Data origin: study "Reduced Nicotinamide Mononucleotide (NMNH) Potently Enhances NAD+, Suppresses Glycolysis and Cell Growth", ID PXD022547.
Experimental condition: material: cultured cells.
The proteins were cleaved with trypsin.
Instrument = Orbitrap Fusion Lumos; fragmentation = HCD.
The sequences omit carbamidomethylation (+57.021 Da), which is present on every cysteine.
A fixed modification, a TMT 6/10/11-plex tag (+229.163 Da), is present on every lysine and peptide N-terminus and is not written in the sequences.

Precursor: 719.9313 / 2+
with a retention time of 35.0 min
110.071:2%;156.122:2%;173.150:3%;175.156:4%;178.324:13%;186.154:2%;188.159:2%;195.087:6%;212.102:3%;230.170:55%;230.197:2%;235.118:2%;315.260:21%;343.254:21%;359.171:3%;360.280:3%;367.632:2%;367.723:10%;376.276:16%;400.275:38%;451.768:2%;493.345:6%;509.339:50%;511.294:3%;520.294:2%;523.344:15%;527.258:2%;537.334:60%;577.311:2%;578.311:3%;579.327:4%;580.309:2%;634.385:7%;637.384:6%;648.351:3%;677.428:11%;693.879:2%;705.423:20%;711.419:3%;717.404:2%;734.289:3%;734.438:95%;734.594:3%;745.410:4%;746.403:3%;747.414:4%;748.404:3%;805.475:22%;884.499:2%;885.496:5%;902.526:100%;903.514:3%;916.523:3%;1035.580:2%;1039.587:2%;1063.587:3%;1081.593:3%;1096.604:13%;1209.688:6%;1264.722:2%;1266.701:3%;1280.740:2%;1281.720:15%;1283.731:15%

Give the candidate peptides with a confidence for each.
IGHPAPNFK
Est. probability: 0.99

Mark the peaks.
  110.071 H immonium
  195.087 GH internal
  212.102 PN internal
  230.170 whole tag
  235.118 HP internal
  315.260 a1
  343.254 b1
  359.171 PNF internal
  367.723 y4^2
  376.276 y1
  400.275 b2
  451.768 y6^2
  509.339 a3
  520.294 y7^2
  523.344 y2
  527.258 PAPNF internal
  537.334 b3
  634.385 b4
  637.384 y3
  677.428 a5
  705.423 b5
  711.419 precursor-NH3^2
  734.438 y4
  805.475 y5
  885.496 y6-NH3
  902.526 y6
  916.523 b7
  1039.587 y7
  1063.587 b8
  1096.604 y8

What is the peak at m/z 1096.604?
What appears at m/z 1096.604 is y8, namely the last 8 residues (GHPAPNFK), charge 1+.